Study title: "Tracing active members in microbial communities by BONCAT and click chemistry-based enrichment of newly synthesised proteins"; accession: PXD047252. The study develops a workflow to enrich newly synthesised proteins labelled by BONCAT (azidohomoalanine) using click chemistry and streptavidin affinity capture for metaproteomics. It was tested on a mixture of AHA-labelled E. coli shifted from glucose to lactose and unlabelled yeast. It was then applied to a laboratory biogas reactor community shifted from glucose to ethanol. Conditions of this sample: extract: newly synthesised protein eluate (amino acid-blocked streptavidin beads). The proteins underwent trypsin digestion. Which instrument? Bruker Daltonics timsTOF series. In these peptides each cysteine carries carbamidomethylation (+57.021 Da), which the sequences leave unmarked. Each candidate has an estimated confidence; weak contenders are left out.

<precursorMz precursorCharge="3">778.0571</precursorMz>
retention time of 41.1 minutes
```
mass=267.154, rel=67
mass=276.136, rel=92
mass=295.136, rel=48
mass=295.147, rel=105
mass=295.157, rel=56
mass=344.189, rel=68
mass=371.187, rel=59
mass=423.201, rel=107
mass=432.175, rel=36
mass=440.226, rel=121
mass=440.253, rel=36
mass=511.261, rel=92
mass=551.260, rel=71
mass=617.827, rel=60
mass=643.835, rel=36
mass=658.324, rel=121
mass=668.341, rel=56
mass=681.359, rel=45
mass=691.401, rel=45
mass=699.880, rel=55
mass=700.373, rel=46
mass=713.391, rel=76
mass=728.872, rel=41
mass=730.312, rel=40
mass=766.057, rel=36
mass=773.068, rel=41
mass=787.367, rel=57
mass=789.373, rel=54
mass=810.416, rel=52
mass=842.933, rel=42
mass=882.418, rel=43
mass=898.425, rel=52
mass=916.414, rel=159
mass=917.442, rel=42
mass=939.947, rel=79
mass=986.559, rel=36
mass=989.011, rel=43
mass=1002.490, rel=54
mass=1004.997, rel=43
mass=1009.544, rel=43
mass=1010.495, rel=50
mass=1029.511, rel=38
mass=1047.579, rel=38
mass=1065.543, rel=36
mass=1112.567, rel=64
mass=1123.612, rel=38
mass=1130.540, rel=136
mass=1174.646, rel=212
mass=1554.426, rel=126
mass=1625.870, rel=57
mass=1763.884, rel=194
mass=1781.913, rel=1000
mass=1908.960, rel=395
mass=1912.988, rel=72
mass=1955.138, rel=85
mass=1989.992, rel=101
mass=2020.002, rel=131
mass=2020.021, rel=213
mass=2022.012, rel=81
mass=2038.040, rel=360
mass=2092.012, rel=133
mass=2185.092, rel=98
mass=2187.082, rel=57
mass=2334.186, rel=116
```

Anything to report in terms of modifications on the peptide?
The answer is no.

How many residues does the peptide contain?
Length: 20 residues.

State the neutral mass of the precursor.
The neutral mass is 2331.149 Da, from (m/z − 1.00728) × 3.

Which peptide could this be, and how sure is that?
- FFQQPALRDVTIEEFNAVAH (almost certain)

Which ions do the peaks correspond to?
  276.136 FQ internal
  295.147 b2
  423.201 b3
  511.261 y5
  551.260 b4
  643.835 b11-17^2
  658.324 y6
  699.880 b12-18^2
  700.373 b12-17^2
  787.367 y7
  842.933 y15^2
  916.414 y8
  1029.511 y9
  1130.540 y10
  1763.884 y16-18
  1781.913 y16
  1989.992 b17-17
  2020.021 y18-18
  2038.040 y18
  2185.092 y19

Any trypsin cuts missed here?
1, namely after R8.